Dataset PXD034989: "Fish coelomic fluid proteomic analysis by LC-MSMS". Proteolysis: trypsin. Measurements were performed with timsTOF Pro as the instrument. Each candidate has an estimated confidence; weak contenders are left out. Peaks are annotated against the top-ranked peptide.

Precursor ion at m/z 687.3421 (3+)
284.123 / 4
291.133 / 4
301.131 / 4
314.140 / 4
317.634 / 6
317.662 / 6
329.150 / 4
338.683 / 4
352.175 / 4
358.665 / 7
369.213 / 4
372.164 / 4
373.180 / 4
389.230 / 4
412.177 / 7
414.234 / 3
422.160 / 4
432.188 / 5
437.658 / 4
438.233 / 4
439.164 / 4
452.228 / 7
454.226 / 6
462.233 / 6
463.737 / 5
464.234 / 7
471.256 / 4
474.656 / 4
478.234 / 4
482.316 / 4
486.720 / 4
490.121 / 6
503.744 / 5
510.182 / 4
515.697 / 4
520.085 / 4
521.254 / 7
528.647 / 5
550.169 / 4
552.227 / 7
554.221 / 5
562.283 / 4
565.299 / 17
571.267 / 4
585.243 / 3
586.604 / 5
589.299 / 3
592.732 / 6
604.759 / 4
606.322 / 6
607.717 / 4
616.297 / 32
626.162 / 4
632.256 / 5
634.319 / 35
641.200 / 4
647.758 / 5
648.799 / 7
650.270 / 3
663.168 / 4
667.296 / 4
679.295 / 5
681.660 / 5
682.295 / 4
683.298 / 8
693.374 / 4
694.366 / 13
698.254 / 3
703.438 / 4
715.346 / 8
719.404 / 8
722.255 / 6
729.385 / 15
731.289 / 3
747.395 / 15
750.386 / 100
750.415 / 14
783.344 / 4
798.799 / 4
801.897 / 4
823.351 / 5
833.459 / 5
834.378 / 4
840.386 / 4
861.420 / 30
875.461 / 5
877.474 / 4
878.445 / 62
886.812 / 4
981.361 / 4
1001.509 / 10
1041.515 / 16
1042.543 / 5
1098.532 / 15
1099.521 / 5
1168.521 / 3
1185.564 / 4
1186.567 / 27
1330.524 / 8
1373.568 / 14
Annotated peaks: 284.123 b3-NH3, 414.234 b4, 452.228 y3, 454.226 b5-NH3, 462.233 int GYLQ, 471.256 b5, 521.254 y8^2, 565.299 y4, 606.322 a6, 616.297 b6-H2O, 634.319 b6, 648.799 y11-NH3^2, 681.660 parent-NH3^3, 693.374 y5, 719.404 a7, 729.385 b7-H2O, 747.395 b7, 750.386 y6, 861.420 y7-NH3, 875.461 b8, 878.445 y7, 1001.509 b10-H2O, 1041.515 y8, 1098.532 y9, 1168.521 y10-NH3, 1185.564 y10
Sequence: QTAIGYLQSGYQGQLNYR
Assignment confidence: 0.99
Modified residues: none | Monoisotopic mass: 2059.0123 Da | Precursor error: -3.8 ppm | Intensity explained: 53% | Cleavages seen: 12 of 17 | Neutral mass: 2059.004 Da